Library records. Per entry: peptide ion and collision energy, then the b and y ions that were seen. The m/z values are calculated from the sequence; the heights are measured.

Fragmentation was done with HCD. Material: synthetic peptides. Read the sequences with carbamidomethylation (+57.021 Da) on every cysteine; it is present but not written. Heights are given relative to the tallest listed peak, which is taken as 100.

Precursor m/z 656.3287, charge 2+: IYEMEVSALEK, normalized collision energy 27
147.1128   3% (y1)
276.1554   4% (y2)
277.1547   53% (b2)
389.2395   5% (y3)
406.1973   25% (b3)
453.7337   2% (y8^2)
460.2766   6% (y4)
518.2550   1% (y9^2)
537.2377   3% (b4)
547.3086   21% (y5)
599.7866   8% (y10^2)
646.3770   21% (y6)
666.2803   3% (b5)
765.3488   1% (b6)
775.4196   27% (y7)
906.4601   51% (y8)
1035.5027   100% (y9)
1036.5020   13% (b9)
1198.5660   27% (y10)

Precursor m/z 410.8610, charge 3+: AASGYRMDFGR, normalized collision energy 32
143.0815   21% (b2)
175.1190   40% (y1)
230.1135   1% (b3)
232.1404   6% (y2)
379.2088   69% (y3)
391.1923   4% (y6^2)
472.7240   7% (y7^2)
501.2347   23% (y8^2)
544.7507   100% (y9^2)
580.2693   28% (y10^2)
625.2762   18% (y5)

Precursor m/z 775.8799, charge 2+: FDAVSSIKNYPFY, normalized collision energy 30
182.0812   24% (y1)
263.1026   85% (b2)
329.1496   14% (y2)
334.1397   100% (b3)
426.2024   54% (y3)
433.2082   11% (b4)
520.2402   4% (b5)
589.2657   15% (y4)
611.8088   3% (b11^2)
831.4036   18% (y6)
944.4876   10% (y7)
962.4942   10% (b9)
1031.5197   7% (y8)
1118.5516   35% (y9)
1125.5575   25% (b10)
1217.6201   6% (y10)

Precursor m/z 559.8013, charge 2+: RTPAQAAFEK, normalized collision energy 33
147.1128   50% (y1)
276.1554   29% (y2)
277.6559   12% (b5^2)
313.1745   37% (b6^2)
348.6930   13% (b7^2)
422.2272   2% (b8^2)
423.2238   26% (y3)
426.2459   8% (b4)
431.2269   2% (y8^2)
494.2609   9% (y4)
554.3045   26% (b5)
565.2980   9% (y5)
625.3416   40% (b6)
693.3566   3% (y6)
696.3787   100% (b7)
764.3937   2% (y7)
843.4471   61% (b8)
861.4465   11% (y8)
962.4942   6% (y9)
972.4897   60% (b9)

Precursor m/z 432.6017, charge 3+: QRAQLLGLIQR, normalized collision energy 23
175.1190   2% (y1)
208.6344   3% (y3^2)
242.6350   7% (b4^2)
265.1765   3% (y4^2)
293.6872   3% (y5^2)
299.1770   18% (b5^2)
303.1775   8% (y2)
350.2292   6% (y6^2)
355.7190   8% (b6^2)
384.2298   5% (b7^2)
416.2616   25% (y3)
440.7718   2% (b8^2)
484.2627   21% (b4)
529.3456   10% (y4)
586.3671   100% (y5)
597.3467   59% (b5)
699.4512   12% (y6)
710.4308   6% (b6)
767.4523   10% (b7)
812.5353   1% (y7)
880.5363   3% (b8)

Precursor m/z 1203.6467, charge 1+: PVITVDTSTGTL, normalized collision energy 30
197.1284   100% (b2)
310.2125   87% (b3)
411.2602   67% (b4)
510.3286   14% (b5)
625.3555   71% (b6)
726.4033   32% (b7)

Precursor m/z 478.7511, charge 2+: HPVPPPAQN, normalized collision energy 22
133.0608   86% (y1)
235.1190   25% (b2)
261.1194   56% (y2)
264.6501   23% (b5^2)
313.1765   50% (b6^2)
334.1874   21% (b3)
348.6950   73% (b7^2)
412.7243   56% (b8^2)
431.2401   37% (b4)
528.2929   18% (b5)
623.3148   17% (y6)
696.3828   100% (b7)
824.4413   87% (b8)

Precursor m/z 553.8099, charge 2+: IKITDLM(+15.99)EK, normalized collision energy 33
147.1128   46% (y1)
242.1863   38% (b2)
355.2704   18% (b3)
423.1908   18% (y3)
456.3181   24% (b4)
497.2679   46% (y8^2)
536.2748   21% (y4)
651.3018   20% (y5)
752.3495   75% (y6)
865.4335   100% (y7)
993.5285   13% (y8)

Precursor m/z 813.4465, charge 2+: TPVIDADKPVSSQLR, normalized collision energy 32
175.1190   17% (y1)
199.1077   18% (b2)
288.2030   4% (y2)
298.1761   48% (b3)
411.2602   12% (b4)
457.7745   4% (y8^2)
526.2871   15% (b5)
590.3256   6% (y5)
597.3243   5% (b6)
608.3200   10% (y11^2)
664.8621   22% (y12^2)
689.3940   6% (y6)
712.3512   11% (b7)
714.3963   7% (y13^2)
762.9227   31% (y14^2)
786.4468   100% (y7)
840.4462   5% (b8)
914.5418   44% (y8)
1029.5687   28% (y9)
1100.6058   33% (y10)
1215.6328   60% (y11)
1328.7168   33% (y12)
1427.7853   13% (y13)